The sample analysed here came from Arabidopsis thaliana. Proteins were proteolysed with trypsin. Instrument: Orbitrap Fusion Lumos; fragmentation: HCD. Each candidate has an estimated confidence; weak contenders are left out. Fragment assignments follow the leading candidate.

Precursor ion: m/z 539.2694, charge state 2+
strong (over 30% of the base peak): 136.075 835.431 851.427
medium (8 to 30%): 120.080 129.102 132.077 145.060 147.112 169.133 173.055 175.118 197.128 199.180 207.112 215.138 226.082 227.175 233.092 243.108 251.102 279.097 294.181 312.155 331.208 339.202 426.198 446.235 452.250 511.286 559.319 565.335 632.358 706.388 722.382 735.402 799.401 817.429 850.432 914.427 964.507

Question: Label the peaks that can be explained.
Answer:
mz,ion
175.118,y1 +R
331.208,y3 +GV
446.235,y4 +D
559.319,y5 +L
706.388,y6 +F
835.431,y7 +E
243.108,b2 +NQ
226.082,b2-17
120.080,imm. F

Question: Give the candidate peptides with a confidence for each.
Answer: NQEFLDGVR, probability 0.99
Another precursor seems to contribute: YDSM(+15.99)LGTFK, 2+, precursor 539.25. Ions: y1 147.112, b2 279.097, y2 294.181, y4 452.250, y5 565.335, y7 799.401, y8 914.427